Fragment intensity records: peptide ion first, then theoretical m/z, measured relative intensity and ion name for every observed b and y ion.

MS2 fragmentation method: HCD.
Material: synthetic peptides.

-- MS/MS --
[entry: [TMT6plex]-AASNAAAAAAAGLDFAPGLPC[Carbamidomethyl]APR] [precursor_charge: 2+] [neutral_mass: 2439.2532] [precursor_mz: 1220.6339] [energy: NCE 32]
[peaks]
175.12 : 11 [y1], 272.17 : 20 [y2]
301.21 : 31 [b1], 343.21 : 7 [y3]
372.24 : 34 [b2], 459.28 : 18 [b3]
573.32 : 44 [b4], 600.29 : 80 [y5]
644.36 : 65 [b5], 715.39 : 77 [b6]
786.43 : 74 [b7], 857.47 : 67 [b8]
867.45 : 100 [y8], 928.50 : 71 [b9]
938.49 : 21 [y9], 999.54 : 51 [b10]
1070.58 : 31 [b11], 1085.56 : 99 [y10]
1127.60 : 11 [b12], 1200.58 : 15 [y11]
1240.68 : 11 [b13], 1355.71 : 43 [b14]
1370.69 : 35 [y13], 1441.73 : 19 [y14]
1512.76 : 17 [y15], 1573.82 : 14 [b16]
1583.80 : 19 [y16], 1654.84 : 19 [y17]
1725.87 : 18 [y18]

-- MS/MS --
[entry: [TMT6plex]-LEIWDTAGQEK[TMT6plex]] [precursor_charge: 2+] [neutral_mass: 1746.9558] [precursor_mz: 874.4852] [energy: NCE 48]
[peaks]
343.25 : 53 [b1], 376.28 : 22 [y1]
472.30 : 100 [b2], 505.32 : 8 [y2]
585.38 : 16 [b3], 633.38 : 2 [y3]
690.40 : 7 [y4], 761.44 : 3 [y5]
771.46 : 3 [b4], 862.48 : 4 [y6]
886.49 : 12 [b5], 977.51 : 1 [y7]
987.53 : 2 [b6]

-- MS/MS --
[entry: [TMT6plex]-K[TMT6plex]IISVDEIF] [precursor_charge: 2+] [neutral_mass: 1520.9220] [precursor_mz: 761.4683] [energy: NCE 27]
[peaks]
166.09 : 2 [y1], 279.17 : 4 [y2]
450.82 : 3 [b4²⁺], 500.35 : 8 [b5²⁺]
557.87 : 36 [b6²⁺], 587.43 : 2 [b1]
622.39 : 96 [b7²⁺], 678.93 : 100 [b8²⁺]
700.51 : 2 [b2], 813.60 : 3 [b3]
900.63 : 1 [b4], 999.70 : 1 [b5]
1114.72 : 1 [b6], 1243.77 : 4 [b7]

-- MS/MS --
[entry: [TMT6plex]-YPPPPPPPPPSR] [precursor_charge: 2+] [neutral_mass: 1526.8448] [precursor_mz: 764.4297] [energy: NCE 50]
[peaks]
175.12 : 20 [y1], 262.15 : 2 [y2]
325.68 : 35 [y6²⁺], 359.20 : 15 [y3]
374.21 : 20 [y7²⁺], 393.23 : 100 [b1]
422.74 : 6 [y8²⁺], 456.26 : 56 [y4]
471.26 : 1 [y9²⁺], 490.29 : 26 [b2]
553.31 : 84 [y5], 587.34 : 2 [b3]
650.36 : 86 [y6], 747.41 : 60 [y7]
844.47 : 35 [y8], 941.52 : 15 [y9]
1038.57 : 3 [y10], 1135.63 : 2 [y11]

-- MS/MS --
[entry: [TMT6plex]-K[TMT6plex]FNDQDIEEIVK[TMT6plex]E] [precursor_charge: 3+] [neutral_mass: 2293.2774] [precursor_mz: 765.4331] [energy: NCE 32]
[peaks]
294.22 : 3 [b1²⁺], 367.75 : 3 [b2²⁺]
424.77 : 5 [b3²⁺], 482.29 : 64 [b4²⁺]
505.32 : 26 [y2], 546.32 : 9 [b5²⁺]
587.43 : 2 [b1], 603.83 : 100 [b6²⁺]
660.37 : 21 [b7²⁺], 717.47 : 14 [y4]
724.89 : 28 [b8²⁺], 780.90 : 2 [y11²⁺]
789.41 : 36 [b9²⁺], 845.96 : 11 [b10²⁺]
846.51 : 16 [y5], 848.54 : 2 [b3]
895.49 : 4 [b11²⁺], 963.57 : 3 [b4]
975.56 : 13 [y6], 1088.64 : 8 [y7]
1203.67 : 2 [y8], 1206.65 : 3 [b6]
1331.73 : 3 [y9]

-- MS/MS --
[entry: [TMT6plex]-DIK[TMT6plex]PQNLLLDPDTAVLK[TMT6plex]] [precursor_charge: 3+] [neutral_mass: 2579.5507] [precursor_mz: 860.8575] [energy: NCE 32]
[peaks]
345.20 : 4 [b1], 376.28 : 12 [y1]
408.27 : 5 [b3²⁺], 458.28 : 1 [b2]
486.80 : 5 [y7²⁺], 489.36 : 15 [y2]
520.83 : 3 [b5²⁺], 577.85 : 14 [b6²⁺]
588.43 : 9 [y3], 634.39 : 33 [b7²⁺]
659.47 : 6 [y4], 690.93 : 45 [b8²⁺]
747.48 : 26 [b9²⁺], 760.51 : 10 [y5]
804.99 : 100 [b10²⁺], 815.54 : 6 [b3]
875.54 : 4 [y6], 883.52 : 1 [y14²⁺]
911.03 : 7 [b12²⁺], 961.55 : 2 [b13²⁺]
972.59 : 49 [y7], 997.07 : 3 [b14²⁺]
1040.65 : 1 [b5], 1046.61 : 4 [b15²⁺]
1062.15 : 1 [y15²⁺], 1087.62 : 14 [y8]
1103.15 : 2 [b16²⁺], 1118.69 : 1 [y16²⁺]
1154.69 : 1 [b6], 1200.70 : 9 [y9]
1267.78 : 1 [b7], 1313.79 : 4 [y10]
1380.86 : 2 [b8], 1493.95 : 2 [b9]
1608.97 : 4 [b10]

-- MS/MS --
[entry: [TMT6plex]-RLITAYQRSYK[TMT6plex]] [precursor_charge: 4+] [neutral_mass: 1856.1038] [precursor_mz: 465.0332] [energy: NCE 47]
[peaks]
193.64 : 85 [b1²⁺], 250.18 : 11 [b2²⁺]
306.72 : 9 [b3²⁺], 357.25 : 33 [b4²⁺]
376.28 : 100 [y1], 382.22 : 6 [y7³⁺]
386.27 : 21 [b1], 391.74 : 4 [y4²⁺]
392.77 : 51 [b5²⁺], 411.25 : 6 [b8³⁺]
440.26 : 2 [b9³⁺], 455.77 : 10 [y5²⁺]
474.30 : 21 [b6²⁺], 499.36 : 11 [b2]
537.30 : 13 [y6²⁺], 538.33 : 21 [b7²⁺]
539.34 : 42 [y2], 572.82 : 15 [y7²⁺]
612.44 : 3 [b3], 616.38 : 2 [b8²⁺]
623.34 : 14 [y8²⁺], 626.37 : 40 [y3]
679.89 : 1 [y9²⁺], 713.49 : 9 [b4]
784.52 : 16 [b5], 947.59 : 6 [b6]
1075.65 : 2 [b7]

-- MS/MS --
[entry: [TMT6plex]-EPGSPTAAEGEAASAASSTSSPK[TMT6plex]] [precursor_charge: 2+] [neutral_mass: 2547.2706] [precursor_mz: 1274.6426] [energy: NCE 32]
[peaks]
359.21 : 97 [b1], 376.28 : 6 [y1]
456.27 : 4 [b2], 473.33 : 100 [y2]
513.29 : 9 [b3], 560.36 : 24 [y3]
600.32 : 41 [b4], 647.39 : 17 [y4]
748.44 : 11 [y5], 798.42 : 8 [b6]
835.47 : 14 [y6], 869.46 : 13 [b7]
922.50 : 17 [y7], 940.49 : 11 [b8]
974.99 : 4 [y19²⁺], 993.54 : 14 [y8]
1018.50 : 1 [y20²⁺], 1064.58 : 10 [y9]
1069.54 : 15 [b9], 1095.54 : 55 [y22²⁺]
1126.56 : 3 [b10], 1151.61 : 13 [y10]
1222.65 : 9 [y11], 1255.60 : 8 [b11]
1293.68 : 9 [y12], 1326.64 : 5 [b12]
1397.67 : 5 [b13], 1422.73 : 1 [y13]
1479.75 : 6 [y14], 1484.71 : 2 [b14]
1555.74 : 2 [b15], 1608.79 : 2 [y15]
1626.78 : 1 [b16], 1679.83 : 1 [y16]

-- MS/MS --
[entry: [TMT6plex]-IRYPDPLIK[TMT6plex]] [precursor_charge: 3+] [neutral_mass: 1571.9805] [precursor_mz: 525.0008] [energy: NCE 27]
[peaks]
376.28 : 2 [y1], 437.75 : 100 [b5²⁺]
489.36 : 2 [y2], 699.50 : 27 [y4]

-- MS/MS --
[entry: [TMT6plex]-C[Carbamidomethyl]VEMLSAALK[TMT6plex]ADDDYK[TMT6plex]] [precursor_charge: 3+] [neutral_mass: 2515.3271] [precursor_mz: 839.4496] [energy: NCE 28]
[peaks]
376.28 : 20 [y1], 390.20 : 20 [b1]
539.34 : 100 [y2], 654.37 : 60 [y3]
748.92 : 20 [y9²⁺], 769.39 : 40 [y4]
781.45 : 60 [b10²⁺], 816.96 : 40 [b11²⁺]
827.96 : 20 [y11²⁺], 874.48 : 100 [b12²⁺]
931.99 : 60 [b13²⁺], 950.02 : 20 [y13²⁺]
989.50 : 80 [b14²⁺], 1014.54 : 20 [y14²⁺]

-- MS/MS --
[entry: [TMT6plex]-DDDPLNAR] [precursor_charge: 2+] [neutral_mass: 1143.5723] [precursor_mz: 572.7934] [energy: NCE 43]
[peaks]
175.12 : 41 [y1], 246.16 : 9 [y2]
345.20 : 16 [b1], 360.20 : 5 [y3]
460.22 : 40 [b2], 473.28 : 3 [y4]
570.34 : 91 [y5], 575.25 : 100 [b3]
672.30 : 14 [b4], 685.36 : 3 [y6]
785.39 : 4 [b5], 800.39 : 1 [y7]
899.43 : 2 [b6]

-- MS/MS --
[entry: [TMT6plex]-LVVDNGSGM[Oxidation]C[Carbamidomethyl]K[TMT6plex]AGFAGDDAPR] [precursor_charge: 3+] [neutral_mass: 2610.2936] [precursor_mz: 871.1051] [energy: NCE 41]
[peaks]
175.12 : 41 [y1], 272.17 : 23 [y2]
343.21 : 100 [y3], 343.25 : 65 [b1]
442.32 : 41 [b2], 458.24 : 38 [y4]
541.39 : 13 [b3], 573.26 : 1 [y5]
630.28 : 4 [y6], 656.42 : 26 [b4]
667.36 : 5 [y11²⁺], 701.32 : 5 [y7]
747.37 : 2 [y12²⁺], 770.46 : 5 [b5]
827.48 : 3 [b6], 848.39 : 2 [y8]
849.40 : 1 [y14²⁺], 905.41 : 6 [y9]
914.51 : 3 [b7], 971.54 : 2 [b8]
976.45 : 7 [y10], 978.45 : 2 [y17²⁺]